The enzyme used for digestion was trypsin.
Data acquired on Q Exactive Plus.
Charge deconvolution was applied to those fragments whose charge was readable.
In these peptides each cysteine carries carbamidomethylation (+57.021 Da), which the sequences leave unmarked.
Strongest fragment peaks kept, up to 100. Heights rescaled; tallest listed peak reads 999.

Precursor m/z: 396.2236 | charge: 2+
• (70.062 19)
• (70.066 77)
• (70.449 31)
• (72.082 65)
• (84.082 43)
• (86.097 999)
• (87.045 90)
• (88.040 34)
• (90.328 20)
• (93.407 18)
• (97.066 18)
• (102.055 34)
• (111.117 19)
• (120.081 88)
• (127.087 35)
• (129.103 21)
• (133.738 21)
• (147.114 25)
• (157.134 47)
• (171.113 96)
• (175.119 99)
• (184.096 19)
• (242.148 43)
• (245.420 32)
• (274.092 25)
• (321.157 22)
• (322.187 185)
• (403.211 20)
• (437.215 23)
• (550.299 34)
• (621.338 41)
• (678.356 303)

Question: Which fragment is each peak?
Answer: 175.119 -> y1 | 322.187 -> y2 | 437.215 -> y3 | 550.299 -> y4 | 621.338 -> y5 | 678.356 -> y6 | 171.113 -> b2 | 242.148 -> b3 | 86.097 -> imm L/I | 88.040 -> imm D | 120.081 -> imm F

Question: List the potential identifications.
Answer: LGALDFR (99%)

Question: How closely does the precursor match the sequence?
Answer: The deviation from the calculated m/z of 396.2241 is -1.4 ppm.

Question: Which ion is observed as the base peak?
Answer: You are looking at imm L/I at m/z 86.097, which corresponds to the immonium ion of leucine or isoleucine.